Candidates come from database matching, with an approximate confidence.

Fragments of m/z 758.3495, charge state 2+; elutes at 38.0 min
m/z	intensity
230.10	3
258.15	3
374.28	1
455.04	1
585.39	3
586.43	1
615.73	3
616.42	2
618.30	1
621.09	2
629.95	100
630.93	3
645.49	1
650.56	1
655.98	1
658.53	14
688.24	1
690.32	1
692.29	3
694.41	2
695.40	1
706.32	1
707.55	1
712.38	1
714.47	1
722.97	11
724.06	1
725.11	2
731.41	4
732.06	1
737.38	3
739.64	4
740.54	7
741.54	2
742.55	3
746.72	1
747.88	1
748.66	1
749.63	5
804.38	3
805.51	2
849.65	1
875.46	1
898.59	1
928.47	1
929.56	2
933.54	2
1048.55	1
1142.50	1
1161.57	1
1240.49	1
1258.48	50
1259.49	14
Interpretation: [Carbamidomethyl]-SIPLDEGEDEAQR, 60%
Precursor neutral mass: 1514.684 Da
Matched peaks: [(804.38, "y7"), (933.54, "y8"), (1258.48, "y11"), (629.95, "y11++"), (258.15, "b2"), (230.10, "a2"), (749.63, "p-H2O++"), (805.51, "y7 iso1"), (1259.49, "y11 iso1")]

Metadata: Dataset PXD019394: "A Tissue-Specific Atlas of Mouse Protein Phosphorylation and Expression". Sample origin: Mus musculus. Experimental condition: run type: fraction series; material: brain; extract: whole proteome, in-gel tryptic digest; fraction: 1. Digestion protease: trypsin. MS instrument: LTQ Orbitrap | fragmentation: CID. Fragments were measured at unit resolution, so match them within 0.5 m/z.